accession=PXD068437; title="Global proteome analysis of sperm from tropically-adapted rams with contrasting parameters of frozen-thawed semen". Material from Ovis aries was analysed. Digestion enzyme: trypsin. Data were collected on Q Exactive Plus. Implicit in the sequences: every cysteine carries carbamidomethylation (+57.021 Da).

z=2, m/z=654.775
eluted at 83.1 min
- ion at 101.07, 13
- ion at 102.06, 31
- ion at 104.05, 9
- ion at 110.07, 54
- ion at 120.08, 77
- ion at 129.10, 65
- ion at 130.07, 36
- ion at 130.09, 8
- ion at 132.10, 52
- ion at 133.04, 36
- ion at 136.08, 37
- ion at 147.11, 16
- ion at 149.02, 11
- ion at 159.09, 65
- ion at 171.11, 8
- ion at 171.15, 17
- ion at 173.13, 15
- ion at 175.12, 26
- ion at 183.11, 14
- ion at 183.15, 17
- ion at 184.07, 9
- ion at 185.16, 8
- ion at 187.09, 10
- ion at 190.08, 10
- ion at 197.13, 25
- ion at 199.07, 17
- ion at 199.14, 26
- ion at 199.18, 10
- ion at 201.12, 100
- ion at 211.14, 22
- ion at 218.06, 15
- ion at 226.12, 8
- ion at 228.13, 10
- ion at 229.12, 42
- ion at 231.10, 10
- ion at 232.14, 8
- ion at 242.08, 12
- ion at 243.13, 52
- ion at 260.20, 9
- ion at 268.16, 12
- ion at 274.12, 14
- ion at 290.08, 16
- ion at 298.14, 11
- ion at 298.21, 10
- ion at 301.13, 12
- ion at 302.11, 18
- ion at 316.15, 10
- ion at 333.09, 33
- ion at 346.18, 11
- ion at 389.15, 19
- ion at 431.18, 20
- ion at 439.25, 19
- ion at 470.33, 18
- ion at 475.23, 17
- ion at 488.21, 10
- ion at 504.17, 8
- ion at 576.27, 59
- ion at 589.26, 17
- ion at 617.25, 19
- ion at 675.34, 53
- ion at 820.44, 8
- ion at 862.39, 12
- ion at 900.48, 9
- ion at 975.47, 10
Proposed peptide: DLSDWVDGCEL (0.99)
Monoisotopic mass: 1307.5340 Da | Share of listed intensity explained: 36% | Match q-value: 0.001 | Order not fixed by the main ion series: D1-L2, V6-E10
Annotation:
102.06	immonium E
132.10	y(1)
133.04	immonium C(cam)
159.09	immonium W
201.12	a(2)
229.12	b(2)
243.13	y(2)-18
298.14	b(3)-18
316.15	b(3)
333.09	internal-DGC
389.15	internal-SDW
431.18	b(4)
488.21	internal-SDWV
589.26	a(5)
617.25	b(5)